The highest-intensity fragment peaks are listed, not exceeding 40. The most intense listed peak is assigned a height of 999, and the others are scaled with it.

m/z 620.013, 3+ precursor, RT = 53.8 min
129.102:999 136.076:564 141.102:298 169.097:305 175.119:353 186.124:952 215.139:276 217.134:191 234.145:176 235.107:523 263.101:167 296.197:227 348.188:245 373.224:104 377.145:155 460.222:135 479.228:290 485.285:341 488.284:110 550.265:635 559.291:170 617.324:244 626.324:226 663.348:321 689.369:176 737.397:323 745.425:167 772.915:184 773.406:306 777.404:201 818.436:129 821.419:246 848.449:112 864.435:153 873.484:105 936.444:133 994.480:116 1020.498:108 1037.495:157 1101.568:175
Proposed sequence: LTVAPFKGGTLFGGEVHK (confidence 0.90)
Modifications: none
Molecular formula: C87H136N22O23
Theoretical neutral mass: 1857.0149 Da
Matched intensity: 22%
Bond coverage: 5 of 17
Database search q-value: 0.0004
Taxon: Mus musculus
Marked peaks:
129.10,y(1)-H2O+
737.40,y(14)++
215.14,b(2)+
296.20,b(3)-H2O+
626.32,y(6)+
772.92,y(15)++
1101.57,y(11)+

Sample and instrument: Source species: Mus musculus. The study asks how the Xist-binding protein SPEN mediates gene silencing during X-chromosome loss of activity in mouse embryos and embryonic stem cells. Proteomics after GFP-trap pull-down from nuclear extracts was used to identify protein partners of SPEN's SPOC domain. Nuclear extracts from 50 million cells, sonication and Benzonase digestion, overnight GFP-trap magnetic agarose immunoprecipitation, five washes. Sample details: material: nuclear extract; extract: GFP-trap immunoprecipitate. Digestion of the proteins employed trypsin. Fragmentation was carried out by HCD, with Q Exactive HF-X as the instrument.